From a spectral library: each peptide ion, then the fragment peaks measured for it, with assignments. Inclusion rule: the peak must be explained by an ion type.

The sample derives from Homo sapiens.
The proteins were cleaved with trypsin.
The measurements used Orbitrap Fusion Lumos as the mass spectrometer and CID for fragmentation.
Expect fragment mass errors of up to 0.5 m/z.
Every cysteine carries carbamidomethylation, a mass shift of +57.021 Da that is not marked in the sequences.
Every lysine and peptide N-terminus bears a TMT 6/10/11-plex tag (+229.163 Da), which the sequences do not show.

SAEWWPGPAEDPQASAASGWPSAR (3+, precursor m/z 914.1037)
430.20 (3545) <y4>
616.19 (952) <y5>
643.43 (821) <y13^2+>
673.31 (1324) <y6>
703.26 (1547) <b4>
760.36 (943) <y7>
831.30 (1620) <y8>
849.35 (1157) <y17^2+>
876.46 (1409) <b14^2+>
878.17 (809) <y18^2+>
889.43 (10000) <b5>
890.40 (1203) <b5 isotope>
902.30 (632) <y9>
926.33 (2380) <y19^2+>
989.39 (1242) <y10>
990.56 (660) <y10 isotope>
1034.53 (834) <b18^2+>
1043.44 (803) <b7>
1054.11 (798) <b19-18^2+>
1156.13 (4312) <b20^2+>
1285.67 (1229) <y13>
1455.60 (999) <b11>
Est. probability: 99%

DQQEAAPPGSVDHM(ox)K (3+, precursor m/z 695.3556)
330.76 (799) <y3^2+>
345.23 (321) <b1>
365.72 (738) <b4^2+>
376.30 (606) <y1>
401.27 (732) <b5^2+>
473.29 (369) <b2>
523.40 (620) <y2>
553.23 (797) <b9-18^2+>
574.83 (4421) <y14-18^3+>
597.84 (1705) <y9-18^2+>
601.34 (499) <b3>
606.92 (10000) <y9^2+>
660.35 (798) <y3>
730.36 (980) <b4>
775.39 (773) <y4>
781.42 (900) <b13^2+>
801.41 (1722) <b5>
802.42 (260) <b5 isotope>
854.83 (738) <b14^2+>
872.43 (9805) <b6>
873.40 (1475) <b6 isotope>
1115.58 (1026) <y8>
1212.57 (706) <y9>
1424.64 (871) <b12>
Est. probability: 99%

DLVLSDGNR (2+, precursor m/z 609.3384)
175.10 (148) <y1>
329.14 (558) <y3-17>
345.18 (1150) <b1>
346.13 (6191) <y3>
430.32 (257) <a2>
458.26 (948) <b2>
461.18 (229) <y4>
548.18 (499) <y5>
557.33 (2178) <b3>
600.51 (2615) <parent-18^2+>
661.28 (819) <y6>
662.16 (132) <y6 isotope>
670.41 (1654) <b4>
757.46 (692) <b5>
760.35 (801) <y7>
854.39 (456) <b6-18>
872.46 (10000) <b6>
873.45 (1483) <y8>
929.39 (320) <b7>
1043.51 (638) <b8>
1044.47 (118) <b8 isotope>
Est. probability: 99%

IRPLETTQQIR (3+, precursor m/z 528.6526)
175.06 (1331) <y1>
416.23 (990) <y3>
470.34 (1700) <b6^2+>
482.34 (1732) <b2-17>
522.75 (4646) <parent-18^3+>
544.30 (1060) <y4>
584.83 (3027) <b8^2+>
621.46 (2927) <y10^2+>
645.34 (1577) <y5>
648.93 (10000) <b9^2+>
691.47 (1418) <b4-18>
692.48 (1594) <b4-17>
705.38 (4368) <b10^2+>
746.42 (3296) <y6>
Est. probability: 99%

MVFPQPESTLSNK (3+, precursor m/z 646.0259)
361.22 (188) <b1>
376.30 (1078) <y1>
377.29 (162) <y1 isotope>
460.29 (357) <b2>
473.33 (269) <y2-17>
490.32 (2339) <y2>
491.32 (177) <y2 isotope>
529.78 (1958) <b7^2+>
543.90 (1148) <y8-18^2+>
552.86 (2188) <y8^2+>
559.38 (349) <y3-18>
560.30 (990) <y3-17>
573.34 (453) <b8^2+>
577.33 (7617) <y3>
578.33 (771) <y3 isotope>
607.28 (1194) <b3>
608.37 (196) <b3 isotope>
614.92 (3420) <b9-18^2+>
623.88 (484) <b9^2+>
665.52 (208) <y10^2+>
671.48 (10000) <b10-18^2+>
680.42 (1284) <b10^2+>
690.45 (937) <y4>
691.48 (211) <y4 isotope>
714.95 (565) <b11-18^2+>
723.97 (2830) <b11^2+>
780.89 (271) <b12^2+>
791.45 (205) <y5>
832.46 (3398) <b5>
833.39 (647) <b5 isotope>
878.49 (306) <y6>
1058.48 (339) <b7>
1104.56 (205) <y8>
1145.55 (154) <b8>
1228.60 (231) <b9-18>
Est. probability: 99%

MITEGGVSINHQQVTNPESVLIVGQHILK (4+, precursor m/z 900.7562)
376.24 (2529) <y1>
489.37 (5493) <y2>
490.43 (1257) <y2 isotope>
512.50 (1451) <y7^2+>
602.41 (4431) <y3>
603.41 (1873) <y3 isotope>
704.36 (1196) <b4>
739.48 (4619) <y4>
749.09 (4685) <b12^2+>
790.76 (2369) <y19^3+>
831.46 (1776) <y13^2+>
862.69 (4841) <b14^2+>
924.59 (5303) <y6>
925.56 (3503) <y6 isotope>
939.22 (2350) <y15^2+>
970.18 (10000) <b16^2+>
988.87 (2006) <y16^2+>
1023.58 (3677) <y7>
1024.62 (2568) <y7 isotope>
1052.74 (1908) <y17^2+>
1117.74 (4504) <b9 or b19-18^2+>
1136.66 (1276) <y8>
1167.28 (1519) <b20-18^2+>
1231.58 (1880) <b10>
1232.78 (4006) <b21^2+>
Est. probability: 99%